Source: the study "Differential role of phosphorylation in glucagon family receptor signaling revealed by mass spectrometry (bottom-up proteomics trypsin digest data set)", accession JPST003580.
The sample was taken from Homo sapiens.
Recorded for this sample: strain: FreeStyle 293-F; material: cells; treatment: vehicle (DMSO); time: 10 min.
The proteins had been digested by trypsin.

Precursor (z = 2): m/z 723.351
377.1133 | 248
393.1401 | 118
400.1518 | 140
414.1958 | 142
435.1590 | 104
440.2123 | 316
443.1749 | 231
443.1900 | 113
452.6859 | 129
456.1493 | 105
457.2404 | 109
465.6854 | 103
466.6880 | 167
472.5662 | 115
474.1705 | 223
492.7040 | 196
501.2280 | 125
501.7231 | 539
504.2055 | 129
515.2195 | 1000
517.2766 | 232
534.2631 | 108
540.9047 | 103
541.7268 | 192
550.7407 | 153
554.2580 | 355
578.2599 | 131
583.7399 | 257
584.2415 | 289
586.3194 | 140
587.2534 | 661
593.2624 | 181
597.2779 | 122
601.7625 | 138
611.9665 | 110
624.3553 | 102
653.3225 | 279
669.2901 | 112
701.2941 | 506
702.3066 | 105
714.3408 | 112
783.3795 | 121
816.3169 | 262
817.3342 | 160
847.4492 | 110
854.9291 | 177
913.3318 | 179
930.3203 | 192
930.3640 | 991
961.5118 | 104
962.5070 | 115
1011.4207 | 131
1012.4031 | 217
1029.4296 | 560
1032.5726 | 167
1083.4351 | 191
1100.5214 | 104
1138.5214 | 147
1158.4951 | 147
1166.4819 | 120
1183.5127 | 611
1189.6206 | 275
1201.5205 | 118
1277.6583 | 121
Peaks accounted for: 377.1133 b3+ | 440.2123 internal DPLN | 443.1900 internal NDNV | 456.1493 b4-H2O+ | 474.1705 b4+ | 554.2580 internal PLNDN | 587.2534 b5+ | 653.3225 internal PLNDNV | 701.2941 b6+ | 714.3408 prec-H2O++ | 816.3169 b7+ | 913.3318 b8-NH3+ | 930.3640 b8+ | 1011.4207 b9-H2O+ | 1012.4031 b9-NH3+ | 1029.4296 b9+ | 1083.4351 b10-NH3+ | 1183.5127 b11-H2O+ | 1201.5205 b11+
Candidate: NM[Oxidation]DPLNDNVATLL (prob. 99%)
Monoisotopic mass: 1444.6868 Da
Backbone bonds with an ion: 8 of 12
Protein: Myosin-10 (MYH10, P35580)
Neutral mass: 1444.687 Da
Order not fixed by the main ion series: N1-D3, A10-T11